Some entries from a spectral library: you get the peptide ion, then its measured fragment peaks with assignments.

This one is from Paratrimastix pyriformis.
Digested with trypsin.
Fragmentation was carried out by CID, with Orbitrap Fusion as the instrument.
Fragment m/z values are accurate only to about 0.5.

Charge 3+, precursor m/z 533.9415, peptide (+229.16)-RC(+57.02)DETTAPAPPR
175.2 3 y(1)
212.2 5
230.1 3
255.1 3
259.8 6
269.3 11 y(5)^2
273.6 3
282.2 2
283.1 5
295.3 17
299.7 4
309.3 4
331.4 100 b(3)^2
351.3 3
352.2 15 y(3)-17
353.3 2 y(3)-17 iso1
369.3 15 y(3)
370.2 3 y(3) iso1
381.7 3
387.1 3
395.7 15 b(4)^2
396.3 3
405.1 3
411.0 2
423.8 2
424.7 3
432.5 6
435.3 3
437.3 6
440.1 5
440.7 2
441.4 3
443.6 3
446.3 9 b(5)^2
456.9 3
465.9 4
470.3 7
470.9 2
471.8 4
472.9 12
474.7 12
478.5 3
479.2 3
480.6 7
481.8 74
482.7 10
483.4 3
485.5 3
487.4 4
488.0 11 b(6)-18^2
492.3 2
496.7 30 b(6)^2
497.5 5
498.3 3
501.4 7
502.3 12
503.2 3
504.1 3
507.7 8
509.4 3
510.2 12
511.1 4
511.9 2
513.3 20
514.9 3
516.4 3
518.2 31 a(2)
519.5 27
520.5 4
522.2 9
523.4 25 b(7)-18^2
525.5 10
527.9 16 y(10)^2
528.5 9
581.0 4
602.4 3
606.2 4
607.2 3
608.3 9
609.5 5
616.1 7
616.8 24
617.5 4
629.6 6
632.5 3
651.9 5
665.3 3
677.6 3
709.4 6 y(7)
710.3 4
713.3 6
721.4 4
722.2 4
723.3 5
810.2 4
811.3 4
939.6 18 y(9)
940.5 13 y(9) iso1
941.3 3
1037.7 2
Assignment confidence: very strong, 99%

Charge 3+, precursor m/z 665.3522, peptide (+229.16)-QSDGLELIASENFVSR
226.2 1
262.2 17 y(2)
263.2 2
358.2 1
359.3 1
361.3 9 y(3)
362.3 2 y(3) iso1
365.8 2
430.4 9 b(6)^2
446.3 4 y(8)-18^2
455.4 3 y(8)^2
477.8 2
478.5 1
485.8 1
486.9 55 b(7)^2
488.3 1
503.0 3
508.3 6 y(4)
509.2 2 y(4) iso1
511.8 5 y(9)^2
529.6 3
534.4 2
542.3 1
543.5 100 b(8)^2
544.5 3
545.3 1
559.2 1
560.1 3
568.4 3 y(10)^2
570.0 1
578.1 2
579.1 73 b(9)^2
580.0 3
605.2 1
608.2 1
608.9 1
613.4 3 b(10)-18^2
614.0 1
617.3 3 b(4)
618.4 1 b(4) iso1
620.4 1
622.6 46 b(10)^2
624.5 1
648.0 4
649.2 1
653.6 22
678.1 5
686.9 1
718.4 3
730.4 4 b(5)
731.5 2 b(5) iso1
734.3 3
735.2 3
744.0 3 b(12)^2
751.4 13 y(6)
752.5 9
775.1 3
803.5 1
817.8 52 b(13)^2
818.9 4
820.3 3
821.4 5 y(7)-17
822.4 2 y(7)-17 iso1
838.4 33 y(7)
839.5 23
841.2 1
853.2 2
858.4 2
859.5 28 b(6)
860.6 9 b(6) iso1
861.7 1
867.4 48 b(14)^2
868.6 2
874.2 1
891.4 8 y(8)-18
892.5 7
893.6 3
901.8 2
909.4 31 y(8)
910.6 36 b(15)^2
912.3 2
972.6 27 b(7)
973.6 13 b(7) iso1
974.8 1
1004.6 2
1005.7 2
1022.5 4 y(9)
1023.5 4 y(9) iso1
1024.4 1
1085.7 7 b(8)
1086.8 6 b(8) iso1
1156.8 2 b(9)
1157.7 2
Assignment confidence: very strong, 99%

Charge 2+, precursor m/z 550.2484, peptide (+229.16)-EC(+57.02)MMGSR
175.2 15 y(1)
230.3 18
241.2 2
245.3 6
248.2 5
255.2 3
262.1 3 y(2)
272.3 3
284.2 3
285.1 5
302.3 11 y(3)-17
303.2 2
319.3 3 y(3)
331.3 16 a(1)
352.0 2
359.3 26 b(1)
371.5 2
376.3 8
377.3 2
401.9 2
415.3 4
420.1 2
430.3 3
433.2 8
436.9 3
443.2 3
450.2 9 y(4)
452.4 4
458.9 3
472.6 3
481.4 4
484.3 2
487.2 3
491.3 2 a(2)
492.7 2
495.6 5
496.6 3
501.3 4 b(2)-18
502.2 3
504.7 35
510.3 2
511.3 6
518.1 68
519.3 35
522.8 2
524.2 3
526.2 36
527.2 6
528.2 6
529.1 24
532.6 41
534.4 4
535.2 14
539.0 3
541.2 100 precursor-18^2
542.2 12
543.1 3
544.1 11
581.3 10 y(5)
595.2 5
617.2 2
618.6 3
619.5 2
622.2 8 a(3)
650.3 41 b(3)
651.5 4 b(3) iso1
670.4 4
674.1 3
675.4 2
714.3 4
723.5 6
724.3 3
741.3 38 y(6)
742.4 3 y(6) iso1
744.0 3
751.7 5
753.3 7
766.0 3
766.8 3
769.5 7
781.3 57 b(4)
810.5 2
828.5 9
838.3 36 b(5)
839.5 5
852.3 3
856.4 4
870.4 19
897.3 8 a(6)
907.4 6 b(6)-18
924.5 3
925.3 38 b(6)
926.1 6 b(6) iso1
927.3 7
941.4 20
942.5 25
943.4 16
944.4 53
945.5 56
947.1 3
Assignment confidence: very strong, 99%

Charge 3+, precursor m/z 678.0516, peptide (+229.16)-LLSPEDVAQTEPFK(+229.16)
230.1 1
310.9 17 y(3)^2
341.1 2
342.1 1
376.3 8 y(1)
377.4 2 y(1) iso1
417.2 1
433.8 2
442.7 3
443.3 2
456.4 1
472.4 2
477.5 2
478.5 2
481.1 4
483.4 3 b(7)-18^2
490.1 2
492.6 20 b(7)^2
501.4 1
504.6 1
516.9 2
523.4 4 y(2)
525.7 3
528.1 28 b(8)^2
543.5 5 b(3)
547.3 7
549.9 2
561.3 2
566.0 2
592.1 8 b(9)^2
602.6 2
604.5 1
611.6 2
614.3 1
619.3 2
620.4 100 y(3)
621.5 34 y(3) iso1
622.5 4
624.9 2
628.9 3
632.3 2
633.6 52 b(10)-18^2
639.6 2
641.7 2
642.4 18 b(10)^2
643.1 16
644.4 2
649.5 2
650.3 3
654.4 1
657.5 2
659.2 2
660.3 1
661.8 7
662.8 4
665.3 4
666.7 28
668.8 1
669.6 5
672.2 2
689.9 2
694.3 1
698.1 73 b(11)-18^2
699.2 4
707.0 18 b(11)^2
707.8 2
708.8 1
718.5 2
719.9 1
729.5 3
743.5 2
747.2 2
749.4 9 y(4)
750.5 4 y(4) iso1
769.4 2
787.3 1
793.1 2
828.5 1
832.8 1
844.4 2
850.6 6 y(5)
851.4 3 y(5) iso1
852.6 2
866.6 5 b(6)-18
870.3 2
872.6 2
884.5 8 b(6)
885.6 3 b(6) iso1
893.6 2
904.3 2
939.8 8
983.6 7 b(7)
984.6 7
1054.7 7 b(8)
1055.7 4 b(8) iso1
1068.6 2
1182.8 2 b(9)
1183.7 2
1413.0 3
1414.0 4
Assignment confidence: very strong, 99%